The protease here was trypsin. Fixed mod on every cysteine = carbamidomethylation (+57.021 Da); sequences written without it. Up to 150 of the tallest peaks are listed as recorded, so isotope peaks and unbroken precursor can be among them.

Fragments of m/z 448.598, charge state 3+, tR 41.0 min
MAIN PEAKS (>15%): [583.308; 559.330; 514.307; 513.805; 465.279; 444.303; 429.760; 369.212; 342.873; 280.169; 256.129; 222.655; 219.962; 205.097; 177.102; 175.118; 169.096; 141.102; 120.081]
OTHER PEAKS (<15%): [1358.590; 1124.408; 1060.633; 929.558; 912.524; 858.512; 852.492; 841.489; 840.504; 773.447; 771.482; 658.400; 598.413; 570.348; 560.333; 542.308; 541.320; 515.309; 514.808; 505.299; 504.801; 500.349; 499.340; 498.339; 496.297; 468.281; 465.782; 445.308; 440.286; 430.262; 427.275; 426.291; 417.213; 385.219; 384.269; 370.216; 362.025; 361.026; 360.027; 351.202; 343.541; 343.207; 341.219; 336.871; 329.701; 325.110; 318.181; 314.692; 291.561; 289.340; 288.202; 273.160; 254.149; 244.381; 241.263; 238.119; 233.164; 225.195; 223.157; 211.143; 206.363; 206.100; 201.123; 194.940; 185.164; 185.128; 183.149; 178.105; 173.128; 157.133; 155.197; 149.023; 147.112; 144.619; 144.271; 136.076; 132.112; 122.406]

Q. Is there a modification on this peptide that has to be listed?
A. No modifications to list.

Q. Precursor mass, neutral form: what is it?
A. Neutral mass = 3 × (m/z − 1.00728) = 1342.772 Da.

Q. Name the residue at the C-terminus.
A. Arginine (R).

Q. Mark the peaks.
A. y(1) +R (175.118) | y(3) +LR (444.303) | y(3) 2+ (222.655) | y(4) +D (559.330) | y(4) 2+ (280.169) | y(5) +V (658.400) | y(5) 2+ (329.701) | y(6) +L (771.482) | y(7) +S (858.512) | y(7) 2+ (429.760) | y(8) +A (929.558) | y(8) 2+ (465.279) | y(9) 2+ +P (513.805) | y(9) 3+ (342.873) | y(10) 2+ +L (570.348) | b(2) +GF (205.097) | b(3) +L (318.181) | y(3)-H2O (426.291) | y(3)-NH3 (427.275) | y(4)-H2O (541.320) | y(4)-NH3 (542.308) | y(7)-H2O (840.504) | y(7)-NH3 (841.489) | y(8)-NH3 (912.524) | y(9)-H2O 2+ (504.801) | a(2) (177.102) | internal PA-CO (141.102) | internal PA (169.096) | internal SL-CO (173.128) | internal LP-CO (183.149) | internal SL (201.123) | internal LP (211.143) | internal PAS-H2O (238.119) | internal PAS (256.129) | internal LPAS (369.212) | internal DLR (385.219) | internal PASLV (468.281) | internal PASLVD (583.308) | immonium F (120.081) | a(2) M+1 (178.105) | b(2) M+1 (206.100) | y(3) 2+ M+1 (223.157) | y(9) 3+ M+1 (343.207) | y(9) 3+ M+2 (343.541) | internal LPAS M+1 (370.216) | y(7) 2+ M+1 (430.262) | y(3) M+1 (445.308) | y(8) 2+ M+1 (465.782) | y(9)-H2O 2+ M+1 (505.299) | y(9) 2+ M+1 (514.307) | y(9) 2+ M+2 (514.808) | y(9) 2+ M+3 (515.309) | y(4) M+1 (560.333)

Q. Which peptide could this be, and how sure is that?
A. GFLPASLVDLRR [confident, 99%]